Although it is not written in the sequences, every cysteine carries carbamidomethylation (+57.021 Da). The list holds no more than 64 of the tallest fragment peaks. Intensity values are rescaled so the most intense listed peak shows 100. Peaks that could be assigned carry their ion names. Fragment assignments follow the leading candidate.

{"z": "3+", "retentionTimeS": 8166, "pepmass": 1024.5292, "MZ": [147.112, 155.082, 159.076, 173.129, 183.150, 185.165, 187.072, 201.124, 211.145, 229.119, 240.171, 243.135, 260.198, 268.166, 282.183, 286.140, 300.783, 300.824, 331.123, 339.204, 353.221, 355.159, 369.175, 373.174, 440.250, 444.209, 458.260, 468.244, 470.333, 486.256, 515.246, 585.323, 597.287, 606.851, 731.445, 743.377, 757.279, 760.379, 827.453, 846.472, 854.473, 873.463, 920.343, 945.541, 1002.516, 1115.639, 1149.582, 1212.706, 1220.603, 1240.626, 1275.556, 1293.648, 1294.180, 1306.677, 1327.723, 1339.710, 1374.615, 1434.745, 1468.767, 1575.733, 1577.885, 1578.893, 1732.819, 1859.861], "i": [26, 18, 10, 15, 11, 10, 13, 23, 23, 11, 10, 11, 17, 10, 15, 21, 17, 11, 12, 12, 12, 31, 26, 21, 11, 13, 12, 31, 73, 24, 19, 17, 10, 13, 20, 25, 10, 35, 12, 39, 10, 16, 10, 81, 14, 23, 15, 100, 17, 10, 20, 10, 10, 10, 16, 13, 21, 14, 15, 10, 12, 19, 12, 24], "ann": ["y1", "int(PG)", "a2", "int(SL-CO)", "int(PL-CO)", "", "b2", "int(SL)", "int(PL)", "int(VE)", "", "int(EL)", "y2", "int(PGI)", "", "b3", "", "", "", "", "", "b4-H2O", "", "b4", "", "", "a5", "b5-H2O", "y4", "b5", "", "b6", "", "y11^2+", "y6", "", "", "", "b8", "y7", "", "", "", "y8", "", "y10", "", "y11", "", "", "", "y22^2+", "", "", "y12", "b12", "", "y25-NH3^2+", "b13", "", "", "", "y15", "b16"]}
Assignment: ADVSLVELLYHVEEM(+15.99)DPGIVDNFPLLK
Est. probability: 0.99
Also possible: none
PTMs: oxidation on M15
Chemical formula: C140H219N31O44S
Monoisotopic mass: 3070.5573 Da
Mass error: +2.8 ppm
Explained intensity: 65%

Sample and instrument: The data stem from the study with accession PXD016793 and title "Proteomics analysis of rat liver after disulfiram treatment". Sample from Rattus norvegicus. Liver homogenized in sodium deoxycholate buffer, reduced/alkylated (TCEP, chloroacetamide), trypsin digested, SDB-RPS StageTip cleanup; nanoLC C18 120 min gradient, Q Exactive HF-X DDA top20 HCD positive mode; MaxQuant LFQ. Experimental condition: strain: Sprague-Dawley; material: liver; treatment: none (standard diet alone); dose: 0 mg/kg body weight; medium: standard diet; time: 12 weeks. Protease used: trypsin. Fragmentation was carried out by HCD.